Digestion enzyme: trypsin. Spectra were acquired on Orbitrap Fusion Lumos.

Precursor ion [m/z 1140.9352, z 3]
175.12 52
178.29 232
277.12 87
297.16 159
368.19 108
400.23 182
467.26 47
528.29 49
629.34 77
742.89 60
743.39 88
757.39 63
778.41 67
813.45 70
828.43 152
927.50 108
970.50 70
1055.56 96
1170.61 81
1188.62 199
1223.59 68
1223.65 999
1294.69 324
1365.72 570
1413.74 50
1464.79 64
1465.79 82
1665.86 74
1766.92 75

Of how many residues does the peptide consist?
The peptide is 33 residues long.

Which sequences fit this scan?
FEVGTKPVTQTPQAAVTSNVAAPAQVAQTQPQR
Confidence in the match: 99%

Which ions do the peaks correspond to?
175.12 [y1] | 277.12 [b2] | 297.16 [int(PQA)] | 368.19 [int(PQAA)] | 400.23 [y3] | 467.26 [int(PQAAV)] | 528.29 [y4] | 629.34 [y5] | 742.89 [b14²⁺] | 743.39 [b14²⁺+i] | 757.39 [y6] | 778.41 [b15²⁺] | 828.43 [y7] | 927.50 [y8] | 970.50 [b19-NH3²⁺] | 1055.56 [y9] | 1170.61 [b11-H2O] | 1188.62 [b11] | 1223.65 [y11] | 1294.69 [y12] | 1365.72 [y13] | 1413.74 [b13] | 1464.79 [y14] | 1465.79 [y14+i] | 1665.86 [y16] | 1766.92 [y17]

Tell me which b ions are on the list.
b2, b11, b13, b14 and b15.

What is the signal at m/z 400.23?
The annotation at m/z 400.23 is y3, which stands for the last 3 residues (PQR), charge 1+.

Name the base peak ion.
It is y11 at m/z 1223.65: the last 11 residues (PAQVAQTQPQR), charge 1+.